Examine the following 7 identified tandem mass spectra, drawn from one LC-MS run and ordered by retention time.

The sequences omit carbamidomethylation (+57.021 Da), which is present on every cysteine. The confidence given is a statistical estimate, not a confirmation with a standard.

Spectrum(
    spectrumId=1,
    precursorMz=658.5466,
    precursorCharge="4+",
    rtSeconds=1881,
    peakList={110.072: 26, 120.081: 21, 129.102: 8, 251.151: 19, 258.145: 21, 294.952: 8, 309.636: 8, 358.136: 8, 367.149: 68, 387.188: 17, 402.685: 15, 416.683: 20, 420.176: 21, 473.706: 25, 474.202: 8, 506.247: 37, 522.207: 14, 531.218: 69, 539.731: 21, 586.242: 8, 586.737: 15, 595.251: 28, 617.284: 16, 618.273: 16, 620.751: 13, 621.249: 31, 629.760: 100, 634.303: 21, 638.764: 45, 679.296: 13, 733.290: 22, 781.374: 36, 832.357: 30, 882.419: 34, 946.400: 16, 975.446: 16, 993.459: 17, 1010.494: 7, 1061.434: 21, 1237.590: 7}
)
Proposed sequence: HLDHDDVNDQSVSSAQTFQTEEK picked at isotope +1, 90%
PTMs: none | Protein: Thyroid hormone receptor beta (THRB, P10828) | Protein positions: 69-91
Fragment annotation:
ion	m/z
immonium H	110.072
immonium F	120.081
y1-H2O	129.102
b2	251.151
y2-H2O	258.145
b5++	309.636
int(NDQ)	358.136
b6++	367.149
y3-H2O	387.188
b7++	416.683
b8++	473.706
y4	506.247
b9-H2O++	522.207
b9++	531.218
b10-H2O++	586.242
b10-NH3++	586.737
b10++	595.251
y5-NH3	617.284
b5	618.273
b11-H2O++	629.760
y5	634.303
b11++	638.764
b12-H2O++	679.296
b6	733.290
y6	781.374
b7	832.357
y7	882.419
b8	946.400
y8-NH3	993.459
y8	1010.494
b9	1061.434
y11-H2O	1237.590

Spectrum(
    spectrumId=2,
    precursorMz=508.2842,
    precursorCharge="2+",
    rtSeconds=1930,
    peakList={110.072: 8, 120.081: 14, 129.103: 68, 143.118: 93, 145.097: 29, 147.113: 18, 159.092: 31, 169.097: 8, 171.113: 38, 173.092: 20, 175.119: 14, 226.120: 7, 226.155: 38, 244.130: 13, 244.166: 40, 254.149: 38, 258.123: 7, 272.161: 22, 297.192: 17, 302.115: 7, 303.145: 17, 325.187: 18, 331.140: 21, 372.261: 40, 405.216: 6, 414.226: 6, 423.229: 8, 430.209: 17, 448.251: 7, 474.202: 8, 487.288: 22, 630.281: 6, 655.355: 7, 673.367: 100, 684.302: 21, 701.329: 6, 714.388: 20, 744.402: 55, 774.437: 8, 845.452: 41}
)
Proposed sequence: GLTAWDKPK, 99%
PTMs: none | Protein: Thyroid hormone receptor beta (THRB, P10828) | Protein positions: 10-18
Fragment annotation:
ion	m/z
y1-H2O	129.103
a2	143.118
int(TA-CO)	145.097
y1	147.113
immonium W	159.092
b2	171.113
int(TA)	173.092
y2-H2O	226.155
int(DK)	244.130
y2	244.166
b3-H2O	254.149
int(AW)	258.123
b3	272.161
int(WD)	302.115
b4-H2O	325.187
y3	372.261
y7-H2O++	414.226
y7++	423.229
int(WDK)	430.209
y4	487.288
y5-H2O	655.355
y5	673.367
y6	744.402
y7	845.452

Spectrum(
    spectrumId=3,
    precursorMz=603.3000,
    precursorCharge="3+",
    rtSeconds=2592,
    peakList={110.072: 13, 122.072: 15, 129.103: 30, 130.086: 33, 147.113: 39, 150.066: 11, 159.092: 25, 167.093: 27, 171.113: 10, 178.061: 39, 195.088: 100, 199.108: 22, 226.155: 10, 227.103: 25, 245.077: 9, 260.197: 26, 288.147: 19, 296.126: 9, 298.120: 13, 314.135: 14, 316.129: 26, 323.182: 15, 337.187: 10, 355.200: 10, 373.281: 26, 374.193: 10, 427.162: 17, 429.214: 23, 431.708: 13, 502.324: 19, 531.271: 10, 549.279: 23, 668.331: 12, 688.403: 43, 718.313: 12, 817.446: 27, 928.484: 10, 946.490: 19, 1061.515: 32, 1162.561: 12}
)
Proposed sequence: GHKPEPTDEEWELIK, 99%
PTMs: none | Protein: Thyroid hormone receptor beta (THRB, P10828) | Protein positions: 209-223
Fragment annotation:
ion	m/z
immonium H	110.072
y1-H2O	129.103
y1-NH3	130.086
y1	147.113
immonium W	159.092
a2	167.093
int(PT-CO)	171.113
b2	195.088
int(PT)	199.108
int(KP)	226.155
int(PE)	227.103
int(DE)	245.077
y2	260.197
int(PTD-H2O)	296.126
int(EW-H2O)	298.120
int(PTD)	314.135
int(EW)	316.129
b3	323.182
int(KPE-H2O)	337.187
int(KPE)	355.200
y3	373.281
b7++	374.193
int(WEL)	429.214
b8++	431.708
y4	502.324
b5	549.279
y5	688.403
b12++	718.313
y6	817.446
y7-H2O	928.484
y7	946.490
y8	1061.515
y9	1162.561

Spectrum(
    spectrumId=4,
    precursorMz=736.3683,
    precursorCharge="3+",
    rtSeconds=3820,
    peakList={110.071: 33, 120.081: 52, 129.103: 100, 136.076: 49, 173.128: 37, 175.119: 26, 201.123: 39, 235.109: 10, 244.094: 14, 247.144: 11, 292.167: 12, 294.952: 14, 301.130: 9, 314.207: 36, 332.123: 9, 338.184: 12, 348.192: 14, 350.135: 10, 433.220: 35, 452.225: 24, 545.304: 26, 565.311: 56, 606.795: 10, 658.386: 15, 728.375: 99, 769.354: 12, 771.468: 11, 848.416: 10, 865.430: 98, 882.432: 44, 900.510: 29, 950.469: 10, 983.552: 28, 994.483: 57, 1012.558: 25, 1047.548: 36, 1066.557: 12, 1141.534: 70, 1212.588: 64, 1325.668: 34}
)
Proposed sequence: KYQDSFLLAFEHYINYR, 99%
PTMs: none | Protein: Thyroid hormone receptor beta (THRB, P10828) | Protein positions: 394-410
Fragment annotation:
ion	m/z
immonium H	110.071
immonium F	120.081
immonium Y	136.076
y1	175.119
int(SF)	235.109
int(QD)	244.094
b2	292.167
int(HY)	301.130
int(DSF-H2O)	332.123
y2	338.184
int(SFL)	348.192
int(DSF)	350.135
y6++	433.220
y3	452.225
y4	565.311
y9++	606.795
y5	728.375
b6	769.354
y6-NH3	848.416
y6	865.430
b7	882.432
y7	994.483
b9	1066.557
y8	1141.534
y9	1212.588
y10	1325.668

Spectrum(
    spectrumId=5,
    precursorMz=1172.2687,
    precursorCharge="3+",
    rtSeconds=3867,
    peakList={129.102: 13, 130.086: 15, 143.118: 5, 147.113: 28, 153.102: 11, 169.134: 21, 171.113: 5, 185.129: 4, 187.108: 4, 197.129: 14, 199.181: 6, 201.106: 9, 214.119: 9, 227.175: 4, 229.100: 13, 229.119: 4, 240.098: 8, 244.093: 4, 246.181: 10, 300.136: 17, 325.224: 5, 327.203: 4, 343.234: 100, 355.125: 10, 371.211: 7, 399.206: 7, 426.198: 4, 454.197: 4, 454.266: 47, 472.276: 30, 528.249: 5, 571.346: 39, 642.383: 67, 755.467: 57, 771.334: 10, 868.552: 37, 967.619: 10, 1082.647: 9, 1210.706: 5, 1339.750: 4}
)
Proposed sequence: [Carbamyl]-NIIGEHIDYCGYSVLPMAVEQDVLIAVEPVK, 90%
PTMs: carbamylation on the N-terminus | Protein: N-acetylgalactosamine kinase (GALK2, Q01415) | Protein positions: 45-75
Fragment annotation:
ion	m/z
y1-H2O	129.102
y1-NH3	130.086
int(IG-CO)	143.118
y1	147.113
int(PV-CO)	169.134
int(IG)	171.113
int(IA)	185.129
int(SV)	187.108
int(PV)	197.129
int(II-CO)	199.181
int(PM-CO)	201.106
int(II)	227.175
int(PM)	229.100
int(ID)	229.119
int(QD)	244.093
y2	246.181
int(PMA)	300.136
y3-H2O	325.224
y3	343.234
int(PMAV)	399.206
y4-H2O	454.266
y4	472.276
int(PMAVE)	528.249
y5	571.346
y6	642.383
y7	755.467
y8	868.552
y9	967.619
y10	1082.647
y11	1210.706
y12	1339.750

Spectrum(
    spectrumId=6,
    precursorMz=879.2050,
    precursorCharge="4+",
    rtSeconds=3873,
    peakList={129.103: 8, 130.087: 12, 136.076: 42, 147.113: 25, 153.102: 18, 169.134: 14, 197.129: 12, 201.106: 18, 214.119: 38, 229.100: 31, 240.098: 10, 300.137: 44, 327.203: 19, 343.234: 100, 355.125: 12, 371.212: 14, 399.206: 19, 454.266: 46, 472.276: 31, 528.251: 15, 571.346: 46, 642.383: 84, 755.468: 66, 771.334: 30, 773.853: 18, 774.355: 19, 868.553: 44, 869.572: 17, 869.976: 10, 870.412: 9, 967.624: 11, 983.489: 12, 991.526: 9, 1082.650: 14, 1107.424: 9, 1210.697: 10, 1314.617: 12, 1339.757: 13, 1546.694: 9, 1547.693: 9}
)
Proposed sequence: [Acetyl]-NIIGEHIDYCGYSVLPMAVEQDVLIAVEPVK, 90%
PTMs: acetylation on the N-terminus | Protein: N-acetylgalactosamine kinase (GALK2, Q01415) | Protein positions: 45-75
Fragment annotation:
ion	m/z
y1-H2O	129.103
y1-NH3	130.087
immonium Y	136.076
y1	147.113
int(PV-CO)	169.134
int(PV)	197.129
int(PM-CO)	201.106
int(PM)	229.100
int(PMA)	300.137
y3	343.234
int(PMAV)	399.206
y4-H2O	454.266
y4	472.276
int(PMAVE)	528.251
y5	571.346
y6	642.383
y7	755.468
y8	868.553
y9	967.624
y10	1082.650
y11	1210.697
b23-H2O++	1314.617
y12	1339.757

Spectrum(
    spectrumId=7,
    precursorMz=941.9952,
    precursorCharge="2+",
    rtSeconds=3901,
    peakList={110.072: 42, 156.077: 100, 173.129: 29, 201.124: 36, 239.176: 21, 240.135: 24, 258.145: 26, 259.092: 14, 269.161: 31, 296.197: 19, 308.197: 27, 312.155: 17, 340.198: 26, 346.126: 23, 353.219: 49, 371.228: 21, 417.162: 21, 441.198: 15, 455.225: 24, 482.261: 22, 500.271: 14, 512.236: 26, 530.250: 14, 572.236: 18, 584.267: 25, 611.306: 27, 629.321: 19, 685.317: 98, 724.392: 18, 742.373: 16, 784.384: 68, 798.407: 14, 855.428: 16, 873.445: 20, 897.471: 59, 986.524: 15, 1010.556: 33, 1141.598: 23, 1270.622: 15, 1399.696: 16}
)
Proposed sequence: LGISLEEMLLVTEDALH, 95%
PTMs: none | Protein: N-acetylgalactosamine kinase (GALK2, Q01415) | Protein positions: 275-291
Fragment annotation:
ion	m/z
immonium H	110.072
y1	156.077
int(IS-CO)	173.129
int(IS)	201.124
int(GIS-H2O)	240.135
int(GIS)	258.145
int(EE)	259.092
y2	269.161
y3	340.198
int(TED)	346.126
b4-H2O	353.219
b4	371.228
int(TEDA)	417.162
y4	455.225
y5	584.267
y6	685.317
b7-H2O	724.392
y7	784.384
b8-H2O	855.428
b8	873.445
y8	897.471
b9	986.524
y9	1010.556
y10	1141.598
y11	1270.622
y12	1399.696

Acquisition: The biological material was derived from Homo sapiens. Tandem mass spectra were obtained by HCD.